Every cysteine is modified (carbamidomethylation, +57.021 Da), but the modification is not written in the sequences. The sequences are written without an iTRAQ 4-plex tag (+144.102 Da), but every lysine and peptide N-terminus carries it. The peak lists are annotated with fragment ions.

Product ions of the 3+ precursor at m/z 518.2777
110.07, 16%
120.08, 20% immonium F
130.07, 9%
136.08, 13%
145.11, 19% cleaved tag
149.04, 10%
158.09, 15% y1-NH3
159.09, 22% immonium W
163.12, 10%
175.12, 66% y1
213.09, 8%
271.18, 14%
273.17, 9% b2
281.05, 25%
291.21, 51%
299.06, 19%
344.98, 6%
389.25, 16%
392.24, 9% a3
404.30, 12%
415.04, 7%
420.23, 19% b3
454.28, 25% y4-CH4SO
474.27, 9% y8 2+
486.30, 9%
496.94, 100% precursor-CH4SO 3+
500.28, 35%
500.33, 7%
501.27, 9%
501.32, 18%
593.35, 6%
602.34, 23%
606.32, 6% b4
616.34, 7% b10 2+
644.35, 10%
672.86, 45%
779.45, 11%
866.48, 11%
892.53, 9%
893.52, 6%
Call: GAFWSSVRPVM[+15.9949]R (prob. 90%)
Theoretical neutral mass: 1551.8102 Da
Precursor error: +0.7 ppm
Intensity explained: 44%
Protein match: Mitochondria-eating protein (Spata18, Q0P557)
Residues: 490-501
Protein's organism: Mus musculus
Residues the ladder does not order: G1-A2, S5-V10

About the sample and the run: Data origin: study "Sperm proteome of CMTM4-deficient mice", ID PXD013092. organism=Mus musculus. Experimental condition: material: sperm; itraq mix: Cmtm4 knockout and wild type. Enzyme used for proteolysis: trypsin. Tandem mass spectra were obtained on Q Exactive.